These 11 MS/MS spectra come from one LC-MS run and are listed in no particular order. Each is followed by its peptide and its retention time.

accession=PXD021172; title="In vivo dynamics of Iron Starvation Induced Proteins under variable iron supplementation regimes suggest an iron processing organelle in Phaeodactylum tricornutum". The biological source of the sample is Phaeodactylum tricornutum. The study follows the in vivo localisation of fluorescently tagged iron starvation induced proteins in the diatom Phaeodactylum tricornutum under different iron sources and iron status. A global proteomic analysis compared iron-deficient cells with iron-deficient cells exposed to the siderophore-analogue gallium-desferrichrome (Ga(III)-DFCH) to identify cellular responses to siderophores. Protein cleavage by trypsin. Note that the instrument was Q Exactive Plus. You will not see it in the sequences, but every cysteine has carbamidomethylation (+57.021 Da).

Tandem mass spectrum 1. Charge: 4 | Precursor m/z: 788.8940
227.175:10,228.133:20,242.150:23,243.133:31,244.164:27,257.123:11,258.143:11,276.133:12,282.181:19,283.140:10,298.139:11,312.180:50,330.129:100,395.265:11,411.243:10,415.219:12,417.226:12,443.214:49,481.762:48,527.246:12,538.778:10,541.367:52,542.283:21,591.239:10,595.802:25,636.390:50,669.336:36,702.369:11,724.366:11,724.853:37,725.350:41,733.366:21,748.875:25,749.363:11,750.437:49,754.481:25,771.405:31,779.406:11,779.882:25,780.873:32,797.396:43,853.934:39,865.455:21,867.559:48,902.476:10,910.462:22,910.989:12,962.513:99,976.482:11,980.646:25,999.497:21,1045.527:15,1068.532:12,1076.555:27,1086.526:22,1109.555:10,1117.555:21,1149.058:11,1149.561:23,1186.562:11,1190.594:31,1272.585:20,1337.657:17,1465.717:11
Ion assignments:
312.180: y(2)
411.243: y(3)
636.390: y(5)
750.437: y(6)
865.455: y(7)
962.513: y(8)
481.762: y(8)^2
1076.555: y(9)
538.778: y(9)^2
1190.594: y(10)
595.802: y(10)^2
1337.657: y(11)
669.336: y(11)^2
1465.717: y(12)
733.366: y(12)^2
797.396: y(13)^2
853.934: y(14)^2
1149.058: y(20)^2
330.129: b(3)
443.214: b(4)
542.283: b(5)
1186.562: b(12)
724.366: y(12)-18^2
724.853: y(12)-17^2
1068.532: y(18)-17^2
725.350: b(7)-18
415.219: a(4)
227.175: int LL
242.150: int LQ
243.133: int EI
257.123: int QQ
258.143: int SLG
276.133: int QF
1149.561: y(20)^2 iso1
Suggested sequence: AEEIVNSLGSDAM[Oxidation]LLQQFNNPDNPKVHR (99%)
RT (min): 56.9

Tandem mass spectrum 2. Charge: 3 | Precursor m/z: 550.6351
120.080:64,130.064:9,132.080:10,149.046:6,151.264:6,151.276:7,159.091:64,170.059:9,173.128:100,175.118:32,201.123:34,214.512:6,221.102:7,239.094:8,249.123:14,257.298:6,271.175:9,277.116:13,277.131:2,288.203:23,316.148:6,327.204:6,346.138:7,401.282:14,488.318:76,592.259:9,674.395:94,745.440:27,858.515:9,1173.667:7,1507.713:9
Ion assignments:
175.118: y(1)
288.203: y(2)
401.282: y(3)
488.318: y(4)
674.395: y(5)
858.515: y(7)
1173.667: y(10)
201.123: b(2)
271.175: y(2)-17
173.128: a(2)
249.123: int FE-28
277.116: int FE
316.148: int SLD
120.080: Imm-F
159.091: Imm-W
Suggested sequence: SIFESLDLAWSILR (99%)
RT (min): 96.5

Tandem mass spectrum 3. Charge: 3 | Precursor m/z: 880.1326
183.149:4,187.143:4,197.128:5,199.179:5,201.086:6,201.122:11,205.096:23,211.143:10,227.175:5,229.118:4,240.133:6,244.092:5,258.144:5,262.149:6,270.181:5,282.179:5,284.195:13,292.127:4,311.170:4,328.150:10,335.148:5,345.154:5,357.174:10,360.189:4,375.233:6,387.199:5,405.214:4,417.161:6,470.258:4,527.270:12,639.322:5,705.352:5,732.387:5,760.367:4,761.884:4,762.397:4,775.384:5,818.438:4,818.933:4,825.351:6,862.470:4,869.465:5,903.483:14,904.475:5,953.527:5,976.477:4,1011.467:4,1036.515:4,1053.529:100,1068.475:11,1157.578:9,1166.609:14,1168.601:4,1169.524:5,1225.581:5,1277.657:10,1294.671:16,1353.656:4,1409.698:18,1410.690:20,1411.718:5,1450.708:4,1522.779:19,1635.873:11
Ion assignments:
262.149: y(2)
375.233: y(3)
732.387: y(6)
1053.529: y(9)
527.270: y(9)^2
1166.609: y(10)
1294.671: y(11)
1409.698: y(12)
705.352: y(12)^2
1522.779: y(13)
761.884: y(13)^2
1635.873: y(14)
818.438: y(14)^2
903.483: y(16)^2
205.096: b(2)
405.214: b(4)
1036.515: y(9)-17
1277.657: y(11)-17
639.322: y(11)-17^2
387.199: b(4)-18
183.149: int LP-28
199.179: int LL-28
201.086: int AE
201.122: int LS
211.143: int LP
227.175: int LL
229.118: int EV
240.133: int GLS-18
244.092: int DQ
258.144: int GLS
270.181: int VGL
284.195: int GLL
357.174: int LDQ
417.161: int SAEE
470.258: int LLDQ
818.933: y(14)^2 iso1
1410.690: y(12) iso1
Suggested sequence: FGLSAEEVGLLLDQLPSHEVELSR (99%)
RT (min): 80.6

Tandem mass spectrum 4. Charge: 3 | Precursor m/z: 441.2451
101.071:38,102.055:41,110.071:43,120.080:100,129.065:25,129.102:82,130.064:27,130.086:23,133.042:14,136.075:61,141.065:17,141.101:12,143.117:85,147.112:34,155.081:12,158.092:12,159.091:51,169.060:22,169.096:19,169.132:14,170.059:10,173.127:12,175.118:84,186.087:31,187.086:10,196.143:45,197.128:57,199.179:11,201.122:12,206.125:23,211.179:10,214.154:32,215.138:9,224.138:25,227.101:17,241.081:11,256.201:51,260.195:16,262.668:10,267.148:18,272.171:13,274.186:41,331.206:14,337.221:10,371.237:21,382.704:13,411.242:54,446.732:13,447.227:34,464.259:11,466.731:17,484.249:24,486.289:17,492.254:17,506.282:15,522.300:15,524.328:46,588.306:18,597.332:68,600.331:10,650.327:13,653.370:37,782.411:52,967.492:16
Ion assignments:
175.118: y(1)
274.186: y(2)
411.242: y(3)
206.125: y(3)^2
524.328: y(4)
262.668: y(4)^2
653.370: y(5)
782.411: y(6)
967.492: y(8)
484.249: y(8)^2
597.332: y(10)^2
158.092: y(1)-17
382.704: y(6)-18^2
446.732: y(7)-18^2
447.227: y(7)-17^2
224.138: b(2)-18
337.221: b(3)-18
522.300: b(5)-18
101.071: a(1)
214.154: a(2)
102.055: Imm-E
110.071: Imm-H
Suggested sequence: QLLGQEELHVR (99%)
RT (min): 32.6

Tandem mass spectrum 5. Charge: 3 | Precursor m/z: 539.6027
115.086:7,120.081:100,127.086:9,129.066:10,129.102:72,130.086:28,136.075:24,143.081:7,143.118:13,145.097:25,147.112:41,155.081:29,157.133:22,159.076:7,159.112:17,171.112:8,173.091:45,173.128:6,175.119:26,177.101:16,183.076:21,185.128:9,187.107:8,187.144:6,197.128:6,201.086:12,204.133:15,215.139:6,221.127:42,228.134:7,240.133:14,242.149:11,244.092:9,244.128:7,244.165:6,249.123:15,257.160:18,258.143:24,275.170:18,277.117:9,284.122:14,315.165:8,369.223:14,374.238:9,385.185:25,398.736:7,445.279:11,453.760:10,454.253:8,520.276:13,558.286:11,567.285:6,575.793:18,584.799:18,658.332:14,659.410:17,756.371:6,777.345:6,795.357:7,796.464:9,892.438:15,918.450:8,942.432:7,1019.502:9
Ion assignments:
147.112: y(1)
275.170: y(2)
374.238: y(3)
445.279: y(4)
659.410: y(6)
796.464: y(7)
398.736: y(7)^2
520.276: y(9)^2
584.799: y(10)^2
658.332: y(11)^2
201.086: b(2)
129.102: y(1)-18
130.086: y(1)-17
257.160: y(2)-18
258.143: y(2)-17
453.760: y(8)-18^2
454.253: y(8)-17^2
575.793: y(10)-18^2
183.076: b(2)-18
284.122: b(3)-18
173.091: a(2)
143.118: int AV-28
157.133: int IA-28
171.112: int AV
185.128: int IA
187.144: int TI-28
197.128: int TI-18
215.139: int TI
221.127: int TF-28
228.134: int VQ
244.092: int DQ
249.123: int TF
277.117: int FE
120.081: Imm-F
Suggested sequence: EATFEDQHTIAVQK (99%)
RT (min): 26.3

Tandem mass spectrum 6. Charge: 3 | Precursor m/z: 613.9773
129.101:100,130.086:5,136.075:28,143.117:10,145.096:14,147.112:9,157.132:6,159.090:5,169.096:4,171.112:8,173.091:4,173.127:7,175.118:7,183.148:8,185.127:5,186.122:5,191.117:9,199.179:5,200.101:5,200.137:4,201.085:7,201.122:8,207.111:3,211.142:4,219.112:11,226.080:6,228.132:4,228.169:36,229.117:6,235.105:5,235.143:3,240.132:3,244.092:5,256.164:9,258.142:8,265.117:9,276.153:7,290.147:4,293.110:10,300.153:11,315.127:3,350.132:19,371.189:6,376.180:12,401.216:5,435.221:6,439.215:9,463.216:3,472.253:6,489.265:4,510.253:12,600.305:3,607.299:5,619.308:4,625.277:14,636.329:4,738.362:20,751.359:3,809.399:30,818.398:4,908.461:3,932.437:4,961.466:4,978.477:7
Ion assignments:
147.112: y(1)
276.153: y(2)
439.215: y(3)
510.253: y(4)
625.277: y(5)
738.362: y(6)
809.399: y(7)
908.461: y(8)
219.112: b(2)
290.147: b(3)
818.398: b(8)
932.437: b(9)
129.101: y(1)-18
130.086: y(1)-17
258.142: y(2)-18
600.305: b(6)-18
191.117: a(2)
300.153: int ALD
315.127: int AEN
350.132: int DAY
371.189: int ALDA
463.216: int LDAY
136.075: Imm-Y
Suggested sequence: FAAQSLAENVALDAYEK (99%)
RT (min): 58.9

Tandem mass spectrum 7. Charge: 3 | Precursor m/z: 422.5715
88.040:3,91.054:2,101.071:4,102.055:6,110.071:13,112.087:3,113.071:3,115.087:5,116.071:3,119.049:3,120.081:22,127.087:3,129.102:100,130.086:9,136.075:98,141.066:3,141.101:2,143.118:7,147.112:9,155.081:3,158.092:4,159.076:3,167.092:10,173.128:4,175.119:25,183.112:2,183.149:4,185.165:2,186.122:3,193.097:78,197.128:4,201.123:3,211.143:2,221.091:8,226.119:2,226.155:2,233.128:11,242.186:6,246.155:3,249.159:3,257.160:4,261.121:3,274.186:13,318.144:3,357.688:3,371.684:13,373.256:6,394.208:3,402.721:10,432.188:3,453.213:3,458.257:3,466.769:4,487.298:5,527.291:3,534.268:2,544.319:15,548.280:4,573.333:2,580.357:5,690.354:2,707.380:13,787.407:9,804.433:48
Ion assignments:
175.119: y(1)
274.186: y(2)
373.256: y(3)
487.298: y(4)
544.319: y(5)
707.380: y(6)
804.433: y(7)
402.721: y(7)^2
466.769: y(8)^2
221.091: b(2)
158.092: y(1)-17
257.160: y(2)-17
527.291: y(5)-17
690.354: y(6)-17
787.407: y(7)-17
394.208: y(7)-17^2
458.257: y(8)-17^2
193.097: a(2)
226.155: int KP
233.128: int PY-28
242.186: int LK
261.121: int PY
318.144: int PYG
432.188: int PYGN
112.087: Imm-R-17
136.075: Imm-Y
Suggested sequence: GYLKPYGNVVR (99%)
RT (min): 26.9

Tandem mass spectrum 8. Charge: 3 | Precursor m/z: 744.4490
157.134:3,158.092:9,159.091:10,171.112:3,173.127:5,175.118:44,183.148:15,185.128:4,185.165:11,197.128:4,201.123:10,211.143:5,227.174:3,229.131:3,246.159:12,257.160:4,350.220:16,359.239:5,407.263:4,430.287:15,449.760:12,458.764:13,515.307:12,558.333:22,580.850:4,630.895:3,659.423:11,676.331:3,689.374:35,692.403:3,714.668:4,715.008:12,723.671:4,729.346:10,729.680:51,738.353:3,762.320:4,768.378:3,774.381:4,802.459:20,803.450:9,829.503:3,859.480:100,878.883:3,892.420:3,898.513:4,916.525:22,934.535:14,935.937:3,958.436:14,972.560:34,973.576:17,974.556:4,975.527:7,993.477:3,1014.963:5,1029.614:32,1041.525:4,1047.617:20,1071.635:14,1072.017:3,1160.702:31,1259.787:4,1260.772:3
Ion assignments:
175.118: y(1)
246.159: y(2)
359.239: y(3)
558.333: y(5)
689.374: y(6)
802.459: y(7)
859.480: y(8)
972.560: y(9)
1071.635: y(10)
350.220: b(3)
659.423: b(6)
934.535: b(9)
1047.617: b(10)
1160.702: b(11)
580.850: b(11)^2
158.092: y(1)-17
229.131: y(2)-17
916.525: b(9)-18
458.764: b(9)-18^2
1029.614: b(10)-18
515.307: b(10)-18^2
185.165: a(2)
157.134: int AL-28
171.112: int LG
173.127: int VT-28
183.148: int PL-28
185.128: int AL
201.123: int VT
211.143: int PL
227.174: int IL
Suggested sequence: VIHPLVTSSILVLGLMQALAR (99%)
RT (min): 93.7

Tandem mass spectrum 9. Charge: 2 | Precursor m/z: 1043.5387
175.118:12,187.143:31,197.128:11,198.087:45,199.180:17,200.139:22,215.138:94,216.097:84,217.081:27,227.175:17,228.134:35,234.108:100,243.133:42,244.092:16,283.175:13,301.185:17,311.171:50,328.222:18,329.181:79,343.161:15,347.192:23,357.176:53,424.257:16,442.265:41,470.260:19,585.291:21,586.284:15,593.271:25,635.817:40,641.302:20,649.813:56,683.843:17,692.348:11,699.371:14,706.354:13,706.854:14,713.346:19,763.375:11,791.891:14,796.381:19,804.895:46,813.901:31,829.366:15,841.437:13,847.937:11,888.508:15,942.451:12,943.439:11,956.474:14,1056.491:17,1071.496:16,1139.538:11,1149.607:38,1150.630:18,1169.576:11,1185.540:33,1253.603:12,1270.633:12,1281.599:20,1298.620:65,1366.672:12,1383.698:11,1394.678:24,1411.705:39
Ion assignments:
234.108: y(2)
347.192: y(3)
243.133: b(2)
357.176: b(3)
470.260: b(4)
585.291: b(5)
713.346: b(6)
841.437: b(7)
956.474: b(8)
1071.496: b(9)
1185.540: b(10)
593.271: b(10)^2
1298.620: b(11)
649.813: b(11)^2
1411.705: b(12)
706.354: b(12)^2
763.375: b(13)^2
813.901: b(14)^2
216.097: y(2)-18
217.081: y(2)-17
442.265: y(4)-18
1281.599: b(11)-17
641.302: b(11)-17^2
1394.678: b(12)-17
804.895: b(14)-18^2
215.138: a(2)
329.181: a(3)
199.180: int LI-28
200.139: int NL-28
227.175: int LI
228.134: int NL
244.092: int EN
328.222: int TLI
343.161: int NLD
706.854: b(12)^2 iso1
Suggested sequence: LENLDQKDDNLINTLITN (99%)
RT (min): 66.6

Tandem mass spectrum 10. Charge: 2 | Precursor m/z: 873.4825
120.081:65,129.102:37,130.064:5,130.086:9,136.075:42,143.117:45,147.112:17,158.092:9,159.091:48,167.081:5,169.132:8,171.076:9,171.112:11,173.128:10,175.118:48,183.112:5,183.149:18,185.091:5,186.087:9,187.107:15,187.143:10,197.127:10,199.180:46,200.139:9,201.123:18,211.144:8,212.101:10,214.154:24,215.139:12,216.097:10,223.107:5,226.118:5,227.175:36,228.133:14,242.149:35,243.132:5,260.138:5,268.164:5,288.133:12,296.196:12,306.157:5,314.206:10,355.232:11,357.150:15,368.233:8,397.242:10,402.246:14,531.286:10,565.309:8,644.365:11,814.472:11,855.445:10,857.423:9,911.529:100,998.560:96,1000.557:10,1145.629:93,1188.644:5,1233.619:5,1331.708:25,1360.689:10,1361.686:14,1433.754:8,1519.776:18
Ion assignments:
175.118: y(1)
402.246: y(3)
531.286: y(4)
644.365: y(5)
814.472: y(7)
911.529: y(8)
998.560: y(9)
1145.629: y(10)
1331.708: y(11)
1519.776: y(13)
227.175: b(2)
314.206: b(3)
158.092: y(1)-17
296.196: b(3)-18
397.242: b(4)-18
199.180: a(2)
143.117: int GL-28
167.081: int SP-18
171.112: int GL
173.128: int LS-28
183.112: int LS-18
185.091: int SP
200.139: int VQ-28
201.123: int LS
215.139: int LE-28
228.133: int VQ
243.132: int LE
260.138: int TW-28
268.164: int PGL
288.133: int TW
120.081: Imm-F
159.091: Imm-W
Suggested sequence: LLSTWFSPGLLEVQR (99%)
RT (min): 76.1

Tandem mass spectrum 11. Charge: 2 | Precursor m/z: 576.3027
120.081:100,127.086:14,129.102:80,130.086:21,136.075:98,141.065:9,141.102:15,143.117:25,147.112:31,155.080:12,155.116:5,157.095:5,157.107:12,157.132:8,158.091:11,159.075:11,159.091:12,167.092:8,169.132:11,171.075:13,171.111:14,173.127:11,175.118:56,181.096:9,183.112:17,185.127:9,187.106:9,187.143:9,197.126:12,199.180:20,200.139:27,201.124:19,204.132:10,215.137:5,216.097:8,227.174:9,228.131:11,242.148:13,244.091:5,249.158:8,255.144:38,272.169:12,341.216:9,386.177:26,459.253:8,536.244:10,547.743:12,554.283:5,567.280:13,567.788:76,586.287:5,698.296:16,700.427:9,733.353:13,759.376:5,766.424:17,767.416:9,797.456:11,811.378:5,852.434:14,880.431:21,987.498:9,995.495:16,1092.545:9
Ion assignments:
175.118: y(1)
272.169: y(2)
766.424: y(6)
995.495: y(8)
386.177: b(3)
586.287: b(5)
733.353: b(6)
880.431: b(7)
157.107: y(1)-18
158.091: y(1)-17
255.144: y(2)-17
852.434: a(7)
567.788: p-17^2
120.081: Imm-F
Suggested sequence: RNDVTFFPR (99%)
RT (min): 33.1